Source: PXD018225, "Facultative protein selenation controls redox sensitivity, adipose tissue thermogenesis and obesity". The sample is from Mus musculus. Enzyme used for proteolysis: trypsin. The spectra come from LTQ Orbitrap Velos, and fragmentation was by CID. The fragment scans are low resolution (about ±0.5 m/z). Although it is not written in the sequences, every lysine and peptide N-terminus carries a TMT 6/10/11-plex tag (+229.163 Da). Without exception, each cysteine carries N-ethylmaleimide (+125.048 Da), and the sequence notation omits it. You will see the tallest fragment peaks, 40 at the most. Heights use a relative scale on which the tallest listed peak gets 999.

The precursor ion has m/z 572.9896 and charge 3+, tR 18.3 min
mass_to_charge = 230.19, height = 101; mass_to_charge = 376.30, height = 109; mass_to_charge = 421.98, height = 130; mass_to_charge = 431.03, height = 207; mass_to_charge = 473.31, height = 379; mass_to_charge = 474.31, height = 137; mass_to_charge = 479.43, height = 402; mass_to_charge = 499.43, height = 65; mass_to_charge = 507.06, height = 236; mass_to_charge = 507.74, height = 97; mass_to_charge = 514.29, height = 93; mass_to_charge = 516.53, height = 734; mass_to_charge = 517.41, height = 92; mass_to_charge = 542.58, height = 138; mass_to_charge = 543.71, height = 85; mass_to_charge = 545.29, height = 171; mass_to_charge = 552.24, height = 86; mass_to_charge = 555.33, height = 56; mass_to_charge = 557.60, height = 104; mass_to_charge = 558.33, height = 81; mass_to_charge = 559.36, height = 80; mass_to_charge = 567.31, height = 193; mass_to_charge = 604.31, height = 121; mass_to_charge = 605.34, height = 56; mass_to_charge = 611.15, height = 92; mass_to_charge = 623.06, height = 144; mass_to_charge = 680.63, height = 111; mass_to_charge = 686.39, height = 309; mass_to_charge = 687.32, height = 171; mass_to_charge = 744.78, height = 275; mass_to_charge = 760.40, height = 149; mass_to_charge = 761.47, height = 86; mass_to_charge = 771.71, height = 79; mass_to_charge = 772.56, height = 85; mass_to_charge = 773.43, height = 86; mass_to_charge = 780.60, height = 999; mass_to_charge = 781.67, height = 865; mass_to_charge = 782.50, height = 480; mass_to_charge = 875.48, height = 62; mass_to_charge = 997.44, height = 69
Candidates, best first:
- GGGIGDRDGVMPK	0.99
Modifications: only the fixed ones
Formula: C67[13C]8H127N19[15N]2O22S
Monoisotopic mass: 1715.9394 Da
Precursor mass error: +4.4 ppm
Matched intensity: 41%
Cleavages seen: 7 of 12
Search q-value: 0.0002
Neutral mass: 1715.947 Da
Residues whose order the peaks leave open: G1-I4, G5-D6, G9-V10
Annotated peaks:
y1	376.30
y2	473.31
y3	604.31
y5	760.40
y6	875.48
y7(2+)	516.53
b4	514.29
b6	686.39
b7(2+)	421.98
b8(2+)	479.43
b10(2+)	557.60
b11(2+)	623.06
b9-NH3	997.44
parent-H2O(3+)	567.31
y2 M+1	474.31
y3 M+1	605.34
y5 M+1	761.47